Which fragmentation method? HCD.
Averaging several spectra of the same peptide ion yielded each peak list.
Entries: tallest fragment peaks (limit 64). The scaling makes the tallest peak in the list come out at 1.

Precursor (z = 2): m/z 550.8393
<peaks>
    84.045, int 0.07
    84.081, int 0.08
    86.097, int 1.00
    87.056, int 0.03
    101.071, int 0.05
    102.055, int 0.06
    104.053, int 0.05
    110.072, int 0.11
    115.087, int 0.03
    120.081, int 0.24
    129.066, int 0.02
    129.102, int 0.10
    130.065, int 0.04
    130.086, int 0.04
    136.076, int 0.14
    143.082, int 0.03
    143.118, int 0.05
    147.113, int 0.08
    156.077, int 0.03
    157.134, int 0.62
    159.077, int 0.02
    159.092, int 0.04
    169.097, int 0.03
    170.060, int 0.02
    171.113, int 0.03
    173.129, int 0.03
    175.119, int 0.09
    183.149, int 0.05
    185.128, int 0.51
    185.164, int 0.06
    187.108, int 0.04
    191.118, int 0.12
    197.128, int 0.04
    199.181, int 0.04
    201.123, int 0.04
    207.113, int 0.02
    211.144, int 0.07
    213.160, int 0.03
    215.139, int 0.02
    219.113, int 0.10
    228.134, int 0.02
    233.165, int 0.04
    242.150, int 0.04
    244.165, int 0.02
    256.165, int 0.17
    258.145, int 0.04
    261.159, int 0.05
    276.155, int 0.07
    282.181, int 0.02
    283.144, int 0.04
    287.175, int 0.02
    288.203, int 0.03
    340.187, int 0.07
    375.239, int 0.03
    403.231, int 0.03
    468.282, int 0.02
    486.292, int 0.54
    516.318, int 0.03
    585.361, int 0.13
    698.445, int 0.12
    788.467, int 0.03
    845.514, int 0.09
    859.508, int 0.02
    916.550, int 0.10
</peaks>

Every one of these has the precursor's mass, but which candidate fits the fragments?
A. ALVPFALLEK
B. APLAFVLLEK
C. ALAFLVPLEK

C (ALAFLVPLEK).

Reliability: near certain
Ion assignments: E-18 immonium 84.045, K-17 immonium 84.081, L/I immonium 86.097, E immonium 102.055, F immonium 120.081, y1-18 129.102, y1-17 130.086, y1 147.113, a2 157.134, int. PL-28 183.149, b2 185.128, int. LV-28 185.164, int. AF-28 191.118, int. VP 197.128, int. PL 211.144, int. LV 213.160, int. AF 219.113, int. FL-28 233.165, b3 256.165, y2-18 258.145, int. FL 261.159, y2 276.155, int. PLE 340.187, a4 375.239, b4 403.231, y4-18 468.282, y4 486.292, b5 516.318, y5 585.361, y6 698.445, y7 845.514, y8 916.550